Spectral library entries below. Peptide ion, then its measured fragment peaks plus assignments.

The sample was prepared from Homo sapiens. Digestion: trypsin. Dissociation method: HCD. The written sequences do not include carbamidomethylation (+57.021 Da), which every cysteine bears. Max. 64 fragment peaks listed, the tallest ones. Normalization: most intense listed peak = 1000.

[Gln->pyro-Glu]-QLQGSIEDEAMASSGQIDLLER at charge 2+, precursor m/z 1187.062
[124.135 60], [128.198 70], [148.098 83], [154.535 73]
[174.793 85], [175.119 107] (y1), [187.807 100], [220.032 119]
[241.677 96], [294.952 136], [304.162 206] (y2), [353.180 516] (b3)
[405.000 166], [417.245 122] (y3), [464.897 115], [479.222 1000] (b5-H2O)
[480.234 136], [497.236 466] (b5), [530.328 211] (y4), [535.282 151]
[592.308 759] (b6-H2O), [645.355 283] (y5), [758.438 145] (y6), [943.522 222] (y8)
[983.419 182] (b9), [1030.555 456] (y9), [1054.468 232] (b10), [1103.573 218]
[1117.585 595] (y10), [1217.098 152], [1259.572 165], [1319.645 182] (y12)
[1320.656 223] (y12 13C), [1413.133 176], [1792.590 162]
Probability correct: 99%

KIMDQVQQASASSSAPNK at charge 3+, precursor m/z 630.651
[129.102 405] (y1-H2O), [136.076 196], [147.113 78] (y1), [175.119 259]
[182.129 87], [183.113 212], [195.088 70], [200.103 169]
[200.139 544], [210.123 178], [212.102 99], [216.097 83]
[225.124 81], [228.134 591], [239.114 786], [240.097 105]
[255.017 80], [257.125 100], [273.029 102], [279.098 95]
[290.146 235], [306.992 81], [308.660 70] (b5²⁺), [309.193 89]
[310.176 70], [327.203 202], [340.199 77] (y3-H2O), [341.180 67] (y3-NH3)
[352.198 314], [358.208 950] (y3), [373.226 153] (b3), [422.225 88] (b7²⁺)
[429.247 186] (y4), [458.716 74], [486.255 216] (b8²⁺), [503.244 168]
[515.750 67] (y11-NH3²⁺), [516.277 89] (y5), [521.769 81] (b9²⁺), [580.754 81]
[603.305 310] (y6), [613.297 73], [616.311 260] (b5), [621.818 1000]
[634.296 360], [690.342 778] (y7), [711.341 192], [715.383 499] (b6)
[735.342 462], [761.376 368] (y8), [806.377 738], [830.395 79] (y9-H2O)
[843.439 270] (b7), [848.410 782] (y9), [910.354 498], [917.417 89]
[919.449 406] (y10), [934.444 625], [971.500 99] (b8), [1023.433 598]
[1029.494 73] (y11-H2O), [1030.495 73] (y11-H2O 13C), [1033.509 792], [1047.505 86] (y11)
Probability correct: 99%

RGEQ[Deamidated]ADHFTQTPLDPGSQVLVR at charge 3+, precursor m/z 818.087
[110.072 49] (immonium H), [120.082 55] (immonium F), [175.120 37] (y1), [183.151 36]
[230.115 32] (int. TQ), [243.111 33], [313.154 23], [325.154 30]
[326.174 116] (int. PLD), [384.178 58], [387.275 26] (y3), [398.175 235] (b7²⁺)
[427.223 37] (int. TPLD), [428.260 78] (y8²⁺), [457.713 45], [471.711 149] (b8²⁺)
[500.225 30], [513.229 154] (b9-H2O²⁺), [521.744 52], [522.236 185] (b9²⁺)
[530.749 44], [563.262 32], [564.251 32], [572.267 52]
[577.259 177] (b10-H2O²⁺), [586.264 251] (b10²⁺), [590.841 124] (y11²⁺), [605.783 28]
[606.278 29], [613.789 24], [614.283 28], [614.779 118]
[618.778 63], [622.791 56], [627.783 407] (b11-H2O²⁺), [636.300 24]
[636.789 311] (b11²⁺), [641.364 31] (y12²⁺), [658.284 176] (b6), [685.315 32] (b12²⁺)
[741.857 44] (b13²⁺), [758.460 50] (y7), [781.864 25], [790.366 68] (b14-H2O²⁺)
[795.344 173] (b7), [799.372 230] (b14²⁺), [803.416 24], [803.741 24]
[806.409 38], [812.082 143] (precursor-H2O³⁺), [855.511 1000] (y8), [942.413 100] (b8)
[970.540 143] (y9), [975.508 26], [1025.460 32] (b9-H2O), [1043.468 44] (b9)
[1083.625 60] (y10), [1171.517 46] (b10), [1180.678 564] (y11), [1254.554 46] (b11-H2O)
[1272.573 79] (b11), [1281.725 106] (y12), [1409.792 31] (y13), [1510.835 53] (y14)
Probability correct: 99%